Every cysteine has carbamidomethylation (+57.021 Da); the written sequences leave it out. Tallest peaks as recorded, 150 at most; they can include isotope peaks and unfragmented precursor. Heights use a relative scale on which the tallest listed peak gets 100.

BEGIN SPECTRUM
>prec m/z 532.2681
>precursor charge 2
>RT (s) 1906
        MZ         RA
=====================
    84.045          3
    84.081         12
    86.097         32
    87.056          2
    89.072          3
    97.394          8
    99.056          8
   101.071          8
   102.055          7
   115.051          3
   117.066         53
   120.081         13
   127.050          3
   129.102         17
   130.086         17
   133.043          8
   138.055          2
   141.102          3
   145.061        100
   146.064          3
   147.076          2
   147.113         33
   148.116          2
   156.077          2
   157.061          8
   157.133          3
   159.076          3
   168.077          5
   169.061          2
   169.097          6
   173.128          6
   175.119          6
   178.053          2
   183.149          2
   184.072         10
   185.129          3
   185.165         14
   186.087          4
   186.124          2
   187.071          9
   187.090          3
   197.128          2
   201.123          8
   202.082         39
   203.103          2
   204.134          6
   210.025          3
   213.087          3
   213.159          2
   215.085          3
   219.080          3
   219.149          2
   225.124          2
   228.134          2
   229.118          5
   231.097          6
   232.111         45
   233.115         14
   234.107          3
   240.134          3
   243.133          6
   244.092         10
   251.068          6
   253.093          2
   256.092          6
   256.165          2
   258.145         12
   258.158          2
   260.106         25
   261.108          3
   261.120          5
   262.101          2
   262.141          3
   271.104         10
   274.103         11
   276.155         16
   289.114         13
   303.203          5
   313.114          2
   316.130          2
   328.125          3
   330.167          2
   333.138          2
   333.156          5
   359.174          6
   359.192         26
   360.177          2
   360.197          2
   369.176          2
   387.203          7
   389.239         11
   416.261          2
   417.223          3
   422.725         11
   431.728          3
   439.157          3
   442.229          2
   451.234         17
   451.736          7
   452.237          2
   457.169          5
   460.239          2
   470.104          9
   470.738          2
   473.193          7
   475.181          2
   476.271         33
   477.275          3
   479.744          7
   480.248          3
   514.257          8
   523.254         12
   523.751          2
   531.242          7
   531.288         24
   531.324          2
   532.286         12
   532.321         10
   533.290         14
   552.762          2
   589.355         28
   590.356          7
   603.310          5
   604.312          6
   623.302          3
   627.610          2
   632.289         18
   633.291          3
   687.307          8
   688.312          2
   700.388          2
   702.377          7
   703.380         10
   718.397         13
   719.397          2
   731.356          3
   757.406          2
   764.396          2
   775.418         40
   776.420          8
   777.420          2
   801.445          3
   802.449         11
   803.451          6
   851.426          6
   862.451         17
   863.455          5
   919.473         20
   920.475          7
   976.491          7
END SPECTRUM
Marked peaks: 84.05 = imm E-H2O, 84.08 = imm K-NH3, 86.10 = imm L/I, 87.06 = int(GG-CO), 102.06 = imm E, 115.05 = int(GG), 117.07 = a2, 127.05 = b2-H2O, 129.10 = y1-H2O, 130.09 = y1-NH3, 145.06 = b2, 146.06 = b2 13C, 147.11 = y1, 148.12 = y1 13C, 159.08 = int(GE-CO), 169.06 = int(GE-H2O), 173.13 = int(LS-CO), 184.07 = b3-H2O, 187.07 = int(GE), 201.12 = int(LS), 202.08 = b3, 225.12 = int(EL-H2O), 243.13 = int(EL), 256.09 = int(SGE-H2O), 258.15 = y2-H2O, 261.12 = a4, 271.10 = b4-H2O, 274.10 = int(SGE), 276.16 = y2, 289.11 = b4, 328.13 = b5-H2O, 330.17 = int(ELS), 389.24 = y3, 422.73 = y8-H2O 2+, 431.73 = y8 2+, 451.23 = y9-H2O 2+, 451.74 = y9-H2O 2+ 13C, 452.24 = y9-H2O 2+ 13C2, 457.17 = b6-H2O, 460.24 = y9 2+, 475.18 = b6, 476.27 = y4, 477.28 = y4 13C, 479.74 = y10-H2O 2+, 480.25 = y10-H2O 2+ 13C, 589.36 = y5, 590.36 = y5 13C, 700.39 = y6-H2O, 718.40 = y6, 719.40 = y6 13C, 757.41 = y7-H2O, 775.42 = y7, 776.42 = y7 13C, 777.42 = y7 13C2, 862.45 = y8, 863.46 = y8 13C, 919.47 = y9, 920.48 = y9 13C, 976.49 = y10
Shortlist: {"SGGSGELSLEK": 0.50, "SGGSGEISLEK": 0.50}
These differ only by I and L, which have the same mass.
Neutral mass: 1062.522 Da

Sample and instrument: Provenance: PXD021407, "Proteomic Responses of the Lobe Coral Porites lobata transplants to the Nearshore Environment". Organism(s): Porites lobata. Recorded for this sample: material: coral fragment; extract: host S9 post-mitochondrial protein fraction, tryptic digest. Protease for the digest: trypsin. The instrument was Q Exactive, and the fragmentation method was HCD.